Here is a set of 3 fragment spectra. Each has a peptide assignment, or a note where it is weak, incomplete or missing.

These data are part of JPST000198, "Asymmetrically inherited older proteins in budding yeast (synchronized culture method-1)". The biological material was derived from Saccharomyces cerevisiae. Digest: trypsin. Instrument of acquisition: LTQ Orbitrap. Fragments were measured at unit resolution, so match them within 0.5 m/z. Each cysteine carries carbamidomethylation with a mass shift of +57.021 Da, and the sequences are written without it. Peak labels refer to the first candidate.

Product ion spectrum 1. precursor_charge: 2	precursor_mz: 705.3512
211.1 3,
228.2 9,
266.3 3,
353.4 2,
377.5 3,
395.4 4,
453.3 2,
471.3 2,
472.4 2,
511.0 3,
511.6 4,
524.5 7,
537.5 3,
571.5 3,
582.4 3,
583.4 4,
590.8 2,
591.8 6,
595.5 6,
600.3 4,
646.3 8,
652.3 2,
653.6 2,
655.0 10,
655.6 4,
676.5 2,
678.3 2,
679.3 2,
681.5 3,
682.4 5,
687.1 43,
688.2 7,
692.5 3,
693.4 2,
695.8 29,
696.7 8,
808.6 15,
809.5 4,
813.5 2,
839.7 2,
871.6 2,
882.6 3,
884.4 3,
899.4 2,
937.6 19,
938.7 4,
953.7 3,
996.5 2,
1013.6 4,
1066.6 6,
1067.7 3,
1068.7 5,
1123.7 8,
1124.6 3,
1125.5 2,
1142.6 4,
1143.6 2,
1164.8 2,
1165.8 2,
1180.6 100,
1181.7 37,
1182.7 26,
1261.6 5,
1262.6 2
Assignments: 211.1 (b2-NH3) | 228.2 (b2) | 266.3 (y2) | 353.4 (y3) | 511.6 (y5) | 571.5 (b5) | 871.6 (a8) | 882.6 (b8-NH3) | 953.7 (y9) | 1068.7 (y10)
Top candidate: NINDNNDVSASLK[Label:13C(6)]
ID confidence: 70%
Competing matches: anything else, probability 30%

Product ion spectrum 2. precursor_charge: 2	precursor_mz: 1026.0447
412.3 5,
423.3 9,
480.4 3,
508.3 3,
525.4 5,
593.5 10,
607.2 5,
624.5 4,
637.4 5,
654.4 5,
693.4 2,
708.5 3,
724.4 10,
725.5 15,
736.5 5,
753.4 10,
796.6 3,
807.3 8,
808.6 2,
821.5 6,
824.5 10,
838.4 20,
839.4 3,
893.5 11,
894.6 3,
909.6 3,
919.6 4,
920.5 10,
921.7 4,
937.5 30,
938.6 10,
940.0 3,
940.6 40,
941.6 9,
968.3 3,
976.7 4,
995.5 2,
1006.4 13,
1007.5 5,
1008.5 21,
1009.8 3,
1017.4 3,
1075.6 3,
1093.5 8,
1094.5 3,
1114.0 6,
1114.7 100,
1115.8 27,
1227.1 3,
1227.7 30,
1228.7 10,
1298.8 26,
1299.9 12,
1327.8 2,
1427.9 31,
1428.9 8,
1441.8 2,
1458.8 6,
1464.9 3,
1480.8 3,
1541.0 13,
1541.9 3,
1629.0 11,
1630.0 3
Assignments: 412.3 (y3-NH3) | 525.4 (y4-NH3) | 624.5 (b6) | 725.5 (a7) | 736.5 (b7-NH3) | 753.4 (b7) | 796.6 (a8) | 824.5 (b8) | 909.6 (a9) | 919.6 (b9-H2O) | 920.5 (b9-NH3) | 921.7 (b9-NH3 isotope) | 937.5 (b9) | 938.6 (b9 isotope) | 940.6 (y8) | 941.6 (y8 isotope) | 976.7 (y18++) | 1093.5 (b11-H2O) | 1094.5 (b11-H2O isotope) | 1114.7 (y10) | 1115.8 (y10 isotope) | 1227.7 (y11) | 1228.7 (y11 isotope) | 1298.8 (y12) | 1299.9 (y12 isotope) | 1427.9 (y13) | 1428.9 (y13 isotope) | 1541.0 (y14) | 1541.9 (y14 isotope)
Top candidate: VPANEIEAISSPLMGIFEK[Label:13C(6)]
ID confidence: 90%
Chemical formula: C86[13C]6H149N21O29S | Calculated monoisotopic mass: 2050.0752 Da | From protein: Rab GDP-dissociation inhibitor (GDI1, P39958) | Residues: 127-145 | Residues the ladder does not order: P2-E5, P12-K19

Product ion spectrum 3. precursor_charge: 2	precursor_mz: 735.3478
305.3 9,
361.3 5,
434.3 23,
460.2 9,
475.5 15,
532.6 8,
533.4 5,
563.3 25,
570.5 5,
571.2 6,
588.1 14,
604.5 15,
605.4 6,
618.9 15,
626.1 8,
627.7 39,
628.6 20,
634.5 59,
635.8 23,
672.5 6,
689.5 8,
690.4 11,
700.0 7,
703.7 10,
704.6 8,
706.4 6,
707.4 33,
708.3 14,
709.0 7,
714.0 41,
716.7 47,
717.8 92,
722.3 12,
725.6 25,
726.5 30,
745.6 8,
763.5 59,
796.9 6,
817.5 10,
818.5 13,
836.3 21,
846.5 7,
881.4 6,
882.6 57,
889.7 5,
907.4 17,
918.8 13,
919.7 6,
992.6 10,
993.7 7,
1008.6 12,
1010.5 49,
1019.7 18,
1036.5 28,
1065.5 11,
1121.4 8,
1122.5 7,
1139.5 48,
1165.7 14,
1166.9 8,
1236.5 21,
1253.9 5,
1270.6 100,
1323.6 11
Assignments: 460.2 (b4) | 571.2 (b5-NH3) | 588.1 (b5) | 635.8 (y11++) | 700.0 (y12++) | 726.5 (precursor-H2O++) | 882.6 (y8) | 992.6 (y9-H2O) | 993.7 (y9-H2O isotope) | 1010.5 (y9) | 1139.5 (y10) | 1270.6 (y11)
Top candidate: AQMEQLEAEEASK[Label:13C(6)]
ID confidence: 65%
Competing matches: anything else, probability 35%